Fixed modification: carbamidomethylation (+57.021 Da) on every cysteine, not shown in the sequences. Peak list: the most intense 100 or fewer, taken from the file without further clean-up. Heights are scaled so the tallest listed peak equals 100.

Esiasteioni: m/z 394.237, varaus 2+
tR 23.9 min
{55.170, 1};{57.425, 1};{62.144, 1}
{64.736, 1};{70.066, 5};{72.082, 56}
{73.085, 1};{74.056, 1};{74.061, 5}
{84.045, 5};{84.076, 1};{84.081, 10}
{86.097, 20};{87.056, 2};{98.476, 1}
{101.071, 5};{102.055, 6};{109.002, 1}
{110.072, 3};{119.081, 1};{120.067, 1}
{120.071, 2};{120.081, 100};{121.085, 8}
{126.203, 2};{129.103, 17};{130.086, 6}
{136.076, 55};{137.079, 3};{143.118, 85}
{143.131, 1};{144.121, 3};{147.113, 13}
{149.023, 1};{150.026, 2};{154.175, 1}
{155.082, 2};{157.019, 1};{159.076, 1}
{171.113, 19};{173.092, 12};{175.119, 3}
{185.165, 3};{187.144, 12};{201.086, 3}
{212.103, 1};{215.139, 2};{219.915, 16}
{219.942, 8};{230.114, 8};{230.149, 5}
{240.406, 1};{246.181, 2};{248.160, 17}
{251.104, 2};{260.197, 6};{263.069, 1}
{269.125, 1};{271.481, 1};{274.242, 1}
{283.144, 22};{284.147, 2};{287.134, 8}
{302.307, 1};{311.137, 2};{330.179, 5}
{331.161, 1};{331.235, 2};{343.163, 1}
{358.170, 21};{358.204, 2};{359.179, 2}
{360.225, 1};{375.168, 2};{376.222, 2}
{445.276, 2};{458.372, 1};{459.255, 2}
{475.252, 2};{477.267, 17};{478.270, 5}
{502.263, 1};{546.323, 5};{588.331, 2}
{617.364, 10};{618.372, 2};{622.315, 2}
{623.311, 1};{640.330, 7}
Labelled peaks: Imm-V (72.082); Imm-V M+1 (73.085); Imm-T (74.061); Imm-K-NH3 (84.081); Imm-L/I (86.097); Imm-N (87.056); y1-H2O (129.103); y1-NH3 (130.086); a2 (143.118); a2 M+1 (144.121); y1 (147.113); b2 (171.113); y2 (260.197); int. ATN-H2O (269.125); int. ATN (287.134); y3 (331.235); int. ATNA (358.170); y4 (445.276); y5 (546.323); y6 (617.364); y6 M+1 (618.372)
Ranked matches:
1. AVATNAIK, probability 0.99
Monoisotopic mass: 786.4600 Da; Share of listed intensity explained: 43%; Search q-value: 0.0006; Taxon: Drosophila melanogaster; Precursor neutral mass: 786.459 Da

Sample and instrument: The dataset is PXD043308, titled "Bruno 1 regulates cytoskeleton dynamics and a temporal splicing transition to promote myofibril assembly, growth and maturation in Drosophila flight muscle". The sample was obtained from Drosophila melanogaster. Digestion enzyme: trypsin. MS/MS on Q Exactive HF, fragmentation by HCD.